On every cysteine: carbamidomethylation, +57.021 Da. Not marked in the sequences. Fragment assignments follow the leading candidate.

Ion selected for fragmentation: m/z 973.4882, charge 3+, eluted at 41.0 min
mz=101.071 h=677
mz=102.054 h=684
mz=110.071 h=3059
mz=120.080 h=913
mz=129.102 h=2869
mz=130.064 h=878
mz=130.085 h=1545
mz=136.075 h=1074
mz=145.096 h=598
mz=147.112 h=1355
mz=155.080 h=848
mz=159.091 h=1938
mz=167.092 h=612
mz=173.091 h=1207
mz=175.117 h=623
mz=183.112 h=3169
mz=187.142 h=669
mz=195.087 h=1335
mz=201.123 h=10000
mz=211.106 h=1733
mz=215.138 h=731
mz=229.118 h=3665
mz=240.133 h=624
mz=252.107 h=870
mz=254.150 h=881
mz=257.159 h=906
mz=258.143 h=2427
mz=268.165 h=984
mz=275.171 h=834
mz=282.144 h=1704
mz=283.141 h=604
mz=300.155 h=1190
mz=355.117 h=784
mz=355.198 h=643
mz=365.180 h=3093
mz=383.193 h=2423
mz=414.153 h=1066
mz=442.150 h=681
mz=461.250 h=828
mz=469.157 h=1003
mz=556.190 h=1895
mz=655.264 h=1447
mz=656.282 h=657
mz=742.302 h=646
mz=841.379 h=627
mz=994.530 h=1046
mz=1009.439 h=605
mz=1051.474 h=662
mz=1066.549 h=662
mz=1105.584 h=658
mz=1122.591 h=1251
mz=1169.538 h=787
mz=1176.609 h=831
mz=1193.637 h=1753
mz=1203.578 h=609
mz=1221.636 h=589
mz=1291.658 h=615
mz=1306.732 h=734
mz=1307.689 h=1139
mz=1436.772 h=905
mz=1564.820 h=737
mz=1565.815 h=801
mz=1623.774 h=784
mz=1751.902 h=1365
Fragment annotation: {"y1": 147.112, "y2": 275.171, "y3": 461.250, "y7": 994.530, "y8": 1122.591, "y9": 1193.637, "y10": 1306.732, "y12": 1564.820, "b2": 229.118, "b3": 300.155, "y1-H2O": 129.102, "y1-NH3": 130.085, "y2-H2O": 257.159, "y2-NH3": 258.143, "y8-NH3": 1105.584, "y9-NH3": 1176.609, "b2-H2O": 211.106, "b3-H2O": 282.144, "b4-H2O": 383.193, "b10-H2O": 1051.474, "a1": 102.054, "a2": 201.123, "internal AT-CO": 145.096, "internal AT-H2O": 155.080, "internal GH-CO": 167.092, "internal AT": 173.091, "internal TL-CO": 187.142, "internal GH": 195.087, "internal TL": 215.138, "internal HN": 252.107, "internal CGH": 355.117, "internal SCGH": 442.150, "internal CGHN": 469.157, "Q immonium": 101.071, "H immonium": 110.071, "Y immonium": 136.075, "W immonium": 159.091, "y12 M+1": 1565.815}
Likeliest peptide: EVATLSCGHNVSVEELAQTRIYWQK
Match confidence: probable
Molecular formula: C127H200N36O41S | Monoisotopic mass: 2917.4392 Da | Intensity explained: 68% | Backbone bonds with an ion: 10 of 24 | Measured neutral mass: 2917.443 Da | Residues the ladder does not order: E1-V2, T4-V13, T19-Y22

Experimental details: Sample details: run type: standard. For these spectra the fragmentation method was HCD. The peptides are synthetic standards.